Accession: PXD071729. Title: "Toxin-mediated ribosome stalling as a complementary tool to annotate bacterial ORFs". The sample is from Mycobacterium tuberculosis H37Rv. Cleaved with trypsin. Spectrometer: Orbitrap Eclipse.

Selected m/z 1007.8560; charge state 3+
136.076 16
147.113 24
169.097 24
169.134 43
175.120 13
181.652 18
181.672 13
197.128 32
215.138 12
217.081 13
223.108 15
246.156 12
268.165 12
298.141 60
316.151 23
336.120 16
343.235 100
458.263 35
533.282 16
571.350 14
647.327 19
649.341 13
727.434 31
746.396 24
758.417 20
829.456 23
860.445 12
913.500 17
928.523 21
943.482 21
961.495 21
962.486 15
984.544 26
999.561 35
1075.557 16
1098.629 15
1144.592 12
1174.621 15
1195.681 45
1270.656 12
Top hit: VSELPAGHGLNVNTLSYGDLAADGVIDPVK (confidence 0.90)
Modifications: none
Chemical formula: C133H213N35O45
Calculated monoisotopic mass: 3020.5455 Da
Intensity explained: 59%
Residues the ladder does not order: V1-E3, L4-N11, N13-L20, A22-D23, G24-V25, P28-V29
Assignments: y3 = 343.235; b3-H2O = 298.141; internal-PV-CO = 169.134; y4 = 458.263; internal-PV = 197.128; y7 = 727.434; y10 = 984.544; b2-H2O = 169.097; y1 = 147.113; b3 = 316.151; y9 = 913.500; b11 = 1075.557; internal-PAGHGL = 533.282; imm. Y = 136.076; internal-YGD = 336.120; b12 = 1174.621; y5 = 571.350; internal-SE = 217.081; internal-TL = 215.138; b13-H2O = 1270.656
Further peaks fit a co-eluting peptide: AGVPVFAPHPGASPESGPGDPVAVAAAGLAEAR (3+, m/z 1008.19): y1 = 175.120; y2 = 246.156; y8 = 758.417; y9 = 829.456; y10 = 928.523; y11 = 999.561; y12 = 1098.629; y13 = 1195.681